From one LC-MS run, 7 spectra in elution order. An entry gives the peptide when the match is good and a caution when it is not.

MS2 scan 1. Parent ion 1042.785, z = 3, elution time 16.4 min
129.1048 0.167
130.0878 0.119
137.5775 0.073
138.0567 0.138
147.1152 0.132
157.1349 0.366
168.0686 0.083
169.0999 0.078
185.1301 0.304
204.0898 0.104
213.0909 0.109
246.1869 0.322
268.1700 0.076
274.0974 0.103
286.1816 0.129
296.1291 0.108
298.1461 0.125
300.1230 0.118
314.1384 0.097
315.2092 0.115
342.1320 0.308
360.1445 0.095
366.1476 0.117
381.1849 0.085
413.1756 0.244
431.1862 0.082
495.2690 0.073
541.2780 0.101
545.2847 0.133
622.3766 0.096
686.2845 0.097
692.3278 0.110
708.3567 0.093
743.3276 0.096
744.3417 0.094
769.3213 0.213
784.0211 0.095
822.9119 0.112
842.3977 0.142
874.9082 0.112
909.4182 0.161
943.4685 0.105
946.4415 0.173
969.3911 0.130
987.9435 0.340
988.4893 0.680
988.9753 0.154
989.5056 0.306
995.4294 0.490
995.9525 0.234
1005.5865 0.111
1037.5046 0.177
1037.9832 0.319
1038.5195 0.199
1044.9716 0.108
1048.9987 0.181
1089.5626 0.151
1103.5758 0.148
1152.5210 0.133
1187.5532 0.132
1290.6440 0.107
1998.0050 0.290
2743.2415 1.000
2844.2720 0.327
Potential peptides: {"ALTPDS[+79.9663]ASSGANPESQEDAETPAKEDSDVK": "40%", "ALT[+79.9663]PDSASSGANPESQEDAETPAKEDSDVK": "25%", "ALTPDSAS[+79.9663]SGANPESQEDAETPAKEDSDVK": "20%"}
These differ only in where the modification sits.
Protein: Pleckstrin homology domain-containing family O member 2 (Plekho2, Q8K124) | Protein positions: 231-260
Fragment ions (top candidate): 129.1048 y1-H2O; 130.0878 y1-NH3; 147.1152 y1; 157.1349 a2; 185.1301 b2; 246.1869 y2; 268.1700 b3-H2O; 286.1816 b3; 296.1291 internal TPD-H2O; 314.1384 internal TPD; 545.2847 y10++; 692.3278 y6; 874.9082 y16++; 987.9435 y18++; 988.4893 y9; 1044.9716 y19++; 1089.5626 y10; 1152.5210 y22++; 2743.2415 y27-H3PO4; 2844.2720 y28-H3PO4

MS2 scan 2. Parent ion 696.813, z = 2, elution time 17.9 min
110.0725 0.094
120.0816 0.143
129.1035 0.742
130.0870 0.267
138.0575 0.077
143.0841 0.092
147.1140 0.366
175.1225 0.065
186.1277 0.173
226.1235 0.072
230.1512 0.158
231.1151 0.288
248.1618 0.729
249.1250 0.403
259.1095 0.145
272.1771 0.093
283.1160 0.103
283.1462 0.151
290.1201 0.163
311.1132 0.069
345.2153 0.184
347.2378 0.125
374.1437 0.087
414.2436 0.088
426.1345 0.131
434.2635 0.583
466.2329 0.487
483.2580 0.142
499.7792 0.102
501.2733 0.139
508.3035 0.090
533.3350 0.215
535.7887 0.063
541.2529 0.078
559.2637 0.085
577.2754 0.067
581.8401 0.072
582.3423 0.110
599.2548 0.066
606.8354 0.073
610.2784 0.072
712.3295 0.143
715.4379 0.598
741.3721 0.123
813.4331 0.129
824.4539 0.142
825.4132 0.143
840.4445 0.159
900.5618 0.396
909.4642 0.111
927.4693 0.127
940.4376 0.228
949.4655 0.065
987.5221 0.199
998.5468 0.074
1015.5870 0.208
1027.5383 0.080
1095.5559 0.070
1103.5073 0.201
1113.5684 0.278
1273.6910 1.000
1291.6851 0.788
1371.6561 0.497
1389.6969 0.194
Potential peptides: {"AAM[+15.9949]YDIISS[+79.9663]PTK": "85%", "AAM[+15.9949]YDIIS[+79.9663]SPTK": "10%"}
These differ only in where the modification sits.
Modifications: oxidation on M3 and phosphorylation on S9 | Molecular formula: C57H94N13O23PS | Cleavages seen: 9 of 11 | Protein: Nipped-B-like protein (Nipbl, Q6KCD5) | Protein positions: 342-353
Fragment ions (top candidate): 129.1035 y1-H2O; 130.0870 y1-NH3; 143.0841 b2; 147.1140 y1; 230.1512 y2-H2O; 248.1618 y2; 290.1201 b3; 345.2153 y3; 414.2436 y4-H3PO4; 426.1345 internal M[+15.9949]YD; 501.2733 y5-H3PO4; 599.2548 y5; 712.3295 y6; 825.4132 y7; 940.4376 y8; 1103.5073 y9

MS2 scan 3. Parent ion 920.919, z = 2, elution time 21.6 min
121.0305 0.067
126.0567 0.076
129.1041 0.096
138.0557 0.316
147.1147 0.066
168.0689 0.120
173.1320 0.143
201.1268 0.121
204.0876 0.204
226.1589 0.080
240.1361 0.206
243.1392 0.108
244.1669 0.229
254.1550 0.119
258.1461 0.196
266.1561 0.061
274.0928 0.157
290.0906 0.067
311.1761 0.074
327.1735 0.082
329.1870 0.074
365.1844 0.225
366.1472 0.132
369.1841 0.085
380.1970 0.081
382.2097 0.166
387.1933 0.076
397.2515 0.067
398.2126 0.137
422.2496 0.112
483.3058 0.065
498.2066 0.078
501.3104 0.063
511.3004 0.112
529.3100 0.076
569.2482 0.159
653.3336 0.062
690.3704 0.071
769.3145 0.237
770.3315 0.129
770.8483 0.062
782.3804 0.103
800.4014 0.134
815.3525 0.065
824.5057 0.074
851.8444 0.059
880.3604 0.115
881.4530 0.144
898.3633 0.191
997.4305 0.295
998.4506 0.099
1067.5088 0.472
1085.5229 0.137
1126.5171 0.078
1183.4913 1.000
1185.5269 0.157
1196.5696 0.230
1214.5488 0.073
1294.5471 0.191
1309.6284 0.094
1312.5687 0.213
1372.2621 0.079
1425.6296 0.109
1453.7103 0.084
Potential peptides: {"ASLGSLEGEVEAEASS[+79.9663]PK": "85%", "ASLGSLEGEVEAEAS[+79.9663]SPK": "10%"}
These differ only in where the modification sits.
Modifications: phosphorylation on S16 | Molecular formula: C73H122N19O34P | Cleavages seen: 11 of 17 | Protein: AHNAK nucleoprotein (Ahnak, E9Q616) | Protein positions: 5521-5538
Fragment ions (top candidate): 129.1041 y1-H2O; 147.1147 y1; 226.1589 y2-H2O; 240.1361 internal SLG-H2O; 244.1669 y2; 254.1550 b3-H2O; 258.1461 internal SLG; 311.1761 b4-H2O; 329.1870 b4; 387.1933 internal GSLE; 398.2126 b5-H2O; 498.2066 y4; 501.3104 a6; 511.3004 b6-H2O; 529.3100 b6; 569.2482 y5; 769.3145 y7; 880.3604 y8-H2O; 898.3633 y8; 997.4305 y9; 1085.5229 y11-H3PO4; 1183.4913 y11; 1214.5488 y12-H3PO4; 1294.5471 y12-H2O; 1425.6296 y13

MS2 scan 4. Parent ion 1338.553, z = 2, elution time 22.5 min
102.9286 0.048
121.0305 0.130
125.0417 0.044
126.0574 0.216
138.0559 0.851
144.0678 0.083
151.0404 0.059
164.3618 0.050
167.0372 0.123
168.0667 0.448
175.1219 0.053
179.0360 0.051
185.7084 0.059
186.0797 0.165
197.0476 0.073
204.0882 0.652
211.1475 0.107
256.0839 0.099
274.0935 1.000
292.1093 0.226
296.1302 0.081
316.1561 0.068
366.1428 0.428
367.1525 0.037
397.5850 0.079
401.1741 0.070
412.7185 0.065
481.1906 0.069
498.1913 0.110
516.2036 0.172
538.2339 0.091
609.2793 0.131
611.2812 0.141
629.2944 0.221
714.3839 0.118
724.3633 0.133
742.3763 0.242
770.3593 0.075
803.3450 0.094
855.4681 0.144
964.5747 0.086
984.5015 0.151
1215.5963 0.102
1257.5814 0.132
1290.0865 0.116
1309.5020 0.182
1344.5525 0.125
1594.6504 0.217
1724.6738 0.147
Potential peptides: {"LPSESDLLEGEVT[+79.9663]DEDEEAEM[+15.9949]SR": "85%", "another sequence or form": "15%"}
Modifications: phosphorylation on T13 and oxidation on M21 | Molecular formula: C104H167N26O52PS | Cleavages seen: 8 of 22 | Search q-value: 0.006 | Protein: Inactive phospholipase C-like protein 1 (Plcl1, Q3USB7) | Protein positions: 545-567
Fragment ions: 175.1219 y1; 211.1475 b2; 538.2339 y4; 609.2793 y5; 611.2812 b6-H2O; 629.2944 b6; 724.3633 b7-H2O; 742.3763 b7; 855.4681 b8; 984.5015 b9; 1309.5020 y11-H3PO4; 1594.6504 y14-H3PO4

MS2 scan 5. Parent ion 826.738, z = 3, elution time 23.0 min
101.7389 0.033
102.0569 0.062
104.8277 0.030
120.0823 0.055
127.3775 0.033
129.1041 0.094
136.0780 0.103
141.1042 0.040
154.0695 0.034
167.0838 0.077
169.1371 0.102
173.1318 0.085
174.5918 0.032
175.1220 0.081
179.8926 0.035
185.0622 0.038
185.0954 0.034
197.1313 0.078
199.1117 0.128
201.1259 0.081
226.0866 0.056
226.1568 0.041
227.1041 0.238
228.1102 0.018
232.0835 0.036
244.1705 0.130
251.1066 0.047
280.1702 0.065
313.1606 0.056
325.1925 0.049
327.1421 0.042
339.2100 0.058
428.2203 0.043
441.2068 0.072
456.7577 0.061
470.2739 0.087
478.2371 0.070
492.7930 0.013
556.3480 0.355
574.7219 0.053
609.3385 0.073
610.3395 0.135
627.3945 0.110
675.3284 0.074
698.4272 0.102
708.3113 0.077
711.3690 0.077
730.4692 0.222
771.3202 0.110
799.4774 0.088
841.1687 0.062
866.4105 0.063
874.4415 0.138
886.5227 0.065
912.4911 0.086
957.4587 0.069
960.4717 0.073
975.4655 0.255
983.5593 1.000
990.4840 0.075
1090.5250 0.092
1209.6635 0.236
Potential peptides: {"TVS[+79.9663]FSAAEEAPVPEPSTAAPLQAK": "45%", "TVSFS[+79.9663]AAEEAPVPEPSTAAPLQAK": "40%", "another sequence or form": "15%"}
These differ only in where the modification sits.
Fragment ions (top candidate): 102.0569 immonium E; 120.0823 immonium F; 129.1041 y1-H2O; 173.1318 a2; 201.1259 b2; 428.2203 internal PSTAA; 556.3480 y5; 627.3945 y6; 698.4272 y7; 799.4774 y8; 983.5593 y10; 1209.6635 y12

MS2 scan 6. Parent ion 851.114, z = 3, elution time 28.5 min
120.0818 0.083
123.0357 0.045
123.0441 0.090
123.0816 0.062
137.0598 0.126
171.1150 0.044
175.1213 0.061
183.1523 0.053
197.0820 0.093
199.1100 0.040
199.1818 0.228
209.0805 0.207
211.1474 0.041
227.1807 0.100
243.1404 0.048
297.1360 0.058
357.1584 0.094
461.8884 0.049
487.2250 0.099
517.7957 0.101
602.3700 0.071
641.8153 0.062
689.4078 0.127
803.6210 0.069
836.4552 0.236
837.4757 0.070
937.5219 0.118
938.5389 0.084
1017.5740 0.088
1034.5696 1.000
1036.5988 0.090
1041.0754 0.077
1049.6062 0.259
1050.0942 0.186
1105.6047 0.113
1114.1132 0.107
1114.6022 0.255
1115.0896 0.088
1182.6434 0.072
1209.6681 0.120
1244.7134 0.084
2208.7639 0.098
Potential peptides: {"LLEGEESRIS[+79.9663]LPLPTFSSLNLR": "65%", "LLEGEES[+79.9663]RISLPLPTFSSLNLR": "25%"}
These differ only in where the modification sits.
Protein: Vimentin (Vim, P20152) | Protein positions: 403-424
Fragment ions (top candidate): 120.0818 immonium F; 171.1150 internal PT-CO; 175.1213 y1; 183.1523 internal LP-CO; 199.1100 internal PT; 199.1818 a2; 211.1474 internal LP; 227.1807 b2; 517.7957 y9++; 602.3700 y5; 689.4078 y6; 937.5219 y8; 1034.5696 y9; 1114.1132 y20-H3PO4++; 1209.6681 b11-H3PO4; 1244.7134 y11

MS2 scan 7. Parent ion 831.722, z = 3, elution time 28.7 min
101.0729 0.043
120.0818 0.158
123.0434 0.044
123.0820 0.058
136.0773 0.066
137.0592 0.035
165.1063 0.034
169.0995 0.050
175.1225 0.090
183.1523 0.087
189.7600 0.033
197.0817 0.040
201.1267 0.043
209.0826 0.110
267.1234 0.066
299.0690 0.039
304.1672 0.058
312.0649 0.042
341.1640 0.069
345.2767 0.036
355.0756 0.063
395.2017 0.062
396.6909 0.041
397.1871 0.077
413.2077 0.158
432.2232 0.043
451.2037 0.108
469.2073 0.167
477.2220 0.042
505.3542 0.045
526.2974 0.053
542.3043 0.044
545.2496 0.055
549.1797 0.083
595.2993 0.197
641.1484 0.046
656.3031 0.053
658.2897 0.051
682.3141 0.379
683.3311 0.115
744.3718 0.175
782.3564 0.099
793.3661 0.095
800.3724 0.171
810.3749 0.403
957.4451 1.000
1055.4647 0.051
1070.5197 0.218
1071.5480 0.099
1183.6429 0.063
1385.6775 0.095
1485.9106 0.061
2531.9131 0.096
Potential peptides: {"SGS[+79.9663]PGTPAYPLSDLLFQSYQER": "55%", "S[+79.9663]GSPGTPAYPLSDLLFQSYQER": "30%", "SGSPGT[+79.9663]PAYPLSDLLFQSYQER": "5%"}
These differ only in where the modification sits.
Protein: Coiled-coil domain-containing protein 97 (Ccdc97, Q9DBT3) | Protein positions: 210-231
Fragment ions (top candidate): 101.0729 immonium Q; 120.0818 immonium F; 136.0773 immonium Y; 169.0995 internal PA; 304.1672 y2; 312.0649 b3; 396.6909 y6-H2O++; 413.2077 internal PLSD; 432.2232 y3; 469.2073 b6-H3PO4; 549.1797 b6-H2O; 682.3141 y5; 800.3724 b9-H3PO4; 810.3749 y6; 957.4451 y7; 1070.5197 y8; 1385.6775 y11

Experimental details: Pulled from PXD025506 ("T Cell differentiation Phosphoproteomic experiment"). Sampled organism(s): Mus musculus. Recorded for this sample: strain: D10.G4.1 T cell line; material: CD4+ T cells; time: 10 min; medium: RPMI 1640 with 10% fetal bovine serum and IL-2; extract: Fe-NTA phosphopeptide enrichment of tryptic digest. The digesting enzyme was trypsin. Data acquired on Q Exactive HF.